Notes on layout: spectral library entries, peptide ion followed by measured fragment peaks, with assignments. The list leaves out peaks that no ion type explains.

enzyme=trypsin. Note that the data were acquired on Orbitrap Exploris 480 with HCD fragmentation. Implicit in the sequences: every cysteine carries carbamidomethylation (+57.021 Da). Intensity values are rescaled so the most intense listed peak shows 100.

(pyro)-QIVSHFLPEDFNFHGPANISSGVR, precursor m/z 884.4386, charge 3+
120.081 32 imm F
175.119 10 y_1
195.088 5 int. HG
197.103 7 int. SH-CO
225.098 9 int. SH
257.138 4 int. HF-CO
285.134 9 int. HF
342.127 10 int. PED
372.166 8 int. SHF
485.252 3 int. SHFL
505.273 10 y_5
520.287 20 a_5
530.272 14 b_5-H2O
547.788 23 y_11++
548.284 45 b_5
603.240 6 int. PEDFN
618.362 5 y_6
621.323 4 y_12++
667.356 13 a_6
678.344 5 y_13++
695.350 38 b_6
732.402 5 y_7
751.879 12 y_14++
808.434 43 b_7
847.902 4 b_14++
876.417 5 b_15++
878.757 7 parent-NH3+++
900.489 48 y_9
913.439 4 y_17-H2O++
913.928 11 y_17-NH3++
922.440 62 y_17++
940.488 4 y_10-NH3
957.510 100 y_10
970.476 5 y_18-NH3++
978.980 20 y_18++
1034.526 5 b_9
1044.008 3 y_19-NH3++
1052.521 16 y_19++
1094.568 30 y_11
1149.558 13 b_10
1241.641 8 y_12
1296.620 4 b_11
1355.682 4 y_13
1410.669 13 b_12
1529.735 4 a_13
1557.737 12 b_13
Est. probability: 0.99

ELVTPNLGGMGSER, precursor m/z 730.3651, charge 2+
171.113 2 int. LG
173.128 4 int. VT-CO
175.119 7 y_1
183.113 2 int. VT-H2O
184.108 1 int. PN-CO
199.107 2 int. TP
201.123 13 int. VT
212.103 10 int. PN
213.159 1 int. LV
215.139 32 a_2
225.123 6 b_2-H2O
243.134 35 b_2
313.150 2 int. TPN
314.207 2 a_3
324.192 6 b_3-H2O
325.188 4 int. PNL
342.202 9 b_3
425.239 9 b_4-H2O
443.252 5 b_4
448.214 4 y_4
500.729 3 y_10-NH3++
509.242 17 y_10++
551.253 2 y_11-NH3++
559.766 7 y_11++
579.255 2 y_5
600.292 1 y_12-H2O++
636.276 6 y_6
693.298 26 y_7
806.382 12 y_8
903.400 2 y_9-NH3
920.425 11 y_9
999.467 1 y_10-H2O
1000.451 5 y_10-NH3
1017.477 100 y_10
1100.513 1 y_11-H2O
1101.501 2 y_11-NH3
1118.525 33 y_11
1217.595 12 y_12
Est. probability: 0.99

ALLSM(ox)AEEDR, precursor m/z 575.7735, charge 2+
157.134 100 a_2
158.092 2 y_1-NH3
173.128 8 int. LS-CO
175.119 29 y_1
185.128 75 b_2
199.180 7 int. LL-CO
201.123 11 int. LS
227.176 2 int. LL
235.075 8 int. SM(ox)
273.120 2 y_2-NH3
290.146 13 y_2
298.212 7 b_3
306.111 3 int. SM(ox)A
351.656 5 y_6-CH4SO++
367.235 2 b_4-H2O
383.654 7 y_6++
385.245 3 b_4
395.171 7 y_7-CH4SO++
401.178 3 y_3-H2O
419.188 13 y_3
427.171 11 y_7++
451.714 6 y_8-CH4SO++
474.707 6 y_8-H2O++
483.712 6 y_8++
530.222 2 y_4-H2O
531.254 2 y_9-H2O++
543.776 2 parent-CH4SO++
548.230 17 y_4
619.267 50 y_5
702.306 19 y_6-CH4SO
766.303 25 y_6
789.337 86 y_7-CH4SO
835.323 5 y_7-H2O
853.335 78 y_7
902.420 49 y_8-CH4SO
948.410 4 y_8-H2O
966.419 36 y_8
Est. probability: 0.99

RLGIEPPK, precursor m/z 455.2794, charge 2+
129.102 19 y_1-H2O
130.086 7 y_1-NH3
147.113 11 y_1
226.155 7 y_2-H2O
244.165 29 y_2
285.175 4 b_5++
323.208 4 y_3-H2O
327.215 3 b_3
341.218 42 y_3
412.304 6 a_4
440.298 17 b_4
541.346 23 a_5
552.318 5 b_5-NH3
569.341 100 b_5
666.394 14 b_6
Est. probability: 0.99